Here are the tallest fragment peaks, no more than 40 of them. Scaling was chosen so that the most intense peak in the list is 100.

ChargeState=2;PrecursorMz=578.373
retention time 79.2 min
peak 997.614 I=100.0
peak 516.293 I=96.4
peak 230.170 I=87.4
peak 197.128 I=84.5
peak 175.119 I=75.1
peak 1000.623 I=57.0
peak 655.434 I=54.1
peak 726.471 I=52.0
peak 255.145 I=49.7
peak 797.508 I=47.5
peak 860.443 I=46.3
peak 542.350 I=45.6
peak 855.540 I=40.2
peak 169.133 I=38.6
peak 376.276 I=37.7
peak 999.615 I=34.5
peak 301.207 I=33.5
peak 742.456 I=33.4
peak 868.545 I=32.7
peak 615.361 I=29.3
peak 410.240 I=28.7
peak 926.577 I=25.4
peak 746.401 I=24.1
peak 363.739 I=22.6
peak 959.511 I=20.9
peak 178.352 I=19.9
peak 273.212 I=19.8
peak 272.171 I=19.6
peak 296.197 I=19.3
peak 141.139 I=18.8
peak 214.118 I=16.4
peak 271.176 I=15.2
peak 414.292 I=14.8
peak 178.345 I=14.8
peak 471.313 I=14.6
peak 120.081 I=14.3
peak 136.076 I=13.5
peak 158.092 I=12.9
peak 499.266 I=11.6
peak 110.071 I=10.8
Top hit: (tmt)-ALGALAAALR
Estimated confidence: 99%
Elemental formula: C49[13C]4H95N14[15N]O13 | Calculated monoisotopic mass: 1154.7338 Da | Share of listed intensity explained: 42% | Cleavages seen: 9 of 9 | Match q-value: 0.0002 | Protein match: 2'-5'-oligoadenylate synthase 3 (OAS3, Q9Y6K5)
Fragment matches: 230.170 (intact tag) | 175.119 (y1) | 655.434 (b5) | 726.471 (b6) | 797.508 (b7) | 542.350 (b4) | 855.540 (y9) | 301.207 (b1) | 742.456 (y8) | 868.545 (b8) | 273.212 (a1) | 214.118 (int AAA) | 271.176 (y2-NH3) | 414.292 (b2) | 471.313 (b3) | 158.092 (y1-NH3)

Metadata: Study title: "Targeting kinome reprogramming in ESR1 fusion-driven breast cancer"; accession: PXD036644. The study covers Homo sapiens and Mus musculus. Experimental condition: material: patient-derived xenograft tumor; clinical group: ER-positive breast cancer; fraction: 05. Digestion protease: trypsin. Spectra were acquired by HCD fragmentation; the instrument was LTQ Orbitrap.